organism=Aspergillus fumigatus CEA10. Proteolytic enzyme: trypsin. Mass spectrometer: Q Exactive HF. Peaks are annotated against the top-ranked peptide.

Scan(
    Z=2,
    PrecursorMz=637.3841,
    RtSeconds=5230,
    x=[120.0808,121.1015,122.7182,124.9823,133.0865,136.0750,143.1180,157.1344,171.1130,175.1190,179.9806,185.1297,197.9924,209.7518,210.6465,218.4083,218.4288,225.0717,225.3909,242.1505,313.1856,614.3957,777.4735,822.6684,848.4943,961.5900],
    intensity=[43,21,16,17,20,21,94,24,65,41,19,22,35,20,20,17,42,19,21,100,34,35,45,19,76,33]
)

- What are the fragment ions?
    175.1190 y1 +R
  614.3957 y5
  777.4735 y6 +Y
  848.4943 y7 +A
  961.5900 y8 +L
  171.1130 b2 +GI
  242.1505 b3 +A
  313.1856 b4 +A
  143.1180 a2
  157.1344 internal-IA-CO
  185.1297 internal-IA
  136.0750 Y immonium

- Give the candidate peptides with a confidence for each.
  GIAALAYNVLLR - 99%

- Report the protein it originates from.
  Outer mitochondrial membrane protein porin (KXV57_005548, A0A229YAJ2), residues 303 to 314.

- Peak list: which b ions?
  b2, b3 and b4.